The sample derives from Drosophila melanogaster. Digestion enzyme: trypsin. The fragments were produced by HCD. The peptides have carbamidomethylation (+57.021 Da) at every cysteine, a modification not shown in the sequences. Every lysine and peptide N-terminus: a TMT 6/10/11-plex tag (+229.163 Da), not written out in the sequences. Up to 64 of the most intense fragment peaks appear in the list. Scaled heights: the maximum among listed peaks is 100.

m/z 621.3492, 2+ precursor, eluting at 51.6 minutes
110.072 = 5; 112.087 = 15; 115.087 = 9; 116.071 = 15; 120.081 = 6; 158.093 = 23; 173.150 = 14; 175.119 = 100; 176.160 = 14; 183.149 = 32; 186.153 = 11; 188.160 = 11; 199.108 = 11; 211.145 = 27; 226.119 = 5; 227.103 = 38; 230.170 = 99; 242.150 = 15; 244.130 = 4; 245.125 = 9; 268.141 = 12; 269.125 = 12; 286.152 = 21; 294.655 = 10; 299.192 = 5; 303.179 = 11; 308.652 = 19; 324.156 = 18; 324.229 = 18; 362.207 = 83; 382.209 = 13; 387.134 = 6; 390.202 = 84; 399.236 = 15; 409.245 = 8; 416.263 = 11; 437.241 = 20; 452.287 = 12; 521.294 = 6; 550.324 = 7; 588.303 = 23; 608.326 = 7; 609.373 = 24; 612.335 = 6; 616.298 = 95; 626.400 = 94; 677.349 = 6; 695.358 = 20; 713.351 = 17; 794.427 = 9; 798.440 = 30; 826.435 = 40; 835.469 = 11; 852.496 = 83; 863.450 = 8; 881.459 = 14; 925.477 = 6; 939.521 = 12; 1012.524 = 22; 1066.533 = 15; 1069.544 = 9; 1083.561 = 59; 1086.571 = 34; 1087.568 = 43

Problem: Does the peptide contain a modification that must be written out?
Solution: No, none to report.

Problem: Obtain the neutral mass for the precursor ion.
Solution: The m/z less the proton mass (1.00728), all multiplied by 2, is 1240.684 Da.

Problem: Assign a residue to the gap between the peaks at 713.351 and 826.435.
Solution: With a residue mass of 113.084, leucine or isoleucine (L/I) matches the gap of 113.084.

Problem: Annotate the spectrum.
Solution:
mz,ion
175.119,y1 +R
303.179,y2 +Q
416.263,y3 +L
626.400,y5 +PI
852.496,y7 +PE
390.202,b1 +C
616.298,b3 +PE
713.351,b4 +P
826.435,b5 +I
939.521,b6 +L
158.093,y1-NH3
286.152,y2-NH3
399.236,y3-NH3
609.373,y5-NH3
835.469,y7-NH3
362.207,a1
588.303,a3
798.440,a5
183.149,internal-PI-CO
199.108,internal-PE-CO
211.145,internal-PI
227.103,internal-PE
242.150,internal-LQ
324.156,internal-PEP
324.229,internal-PIL
437.241,internal-PEPI
452.287,internal-PILQ
550.324,internal-PEPIL
112.087,imm. R-NH3
230.170,intact tag

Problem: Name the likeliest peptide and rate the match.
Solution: CPEPILQR, confident

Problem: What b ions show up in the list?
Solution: b1, b3, b4, b5 and b6.

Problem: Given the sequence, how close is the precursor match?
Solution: Against the calculated m/z of 621.3473, the error is +3.0 ppm.

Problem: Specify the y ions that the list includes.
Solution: y1, y2, y3, y5 and y7.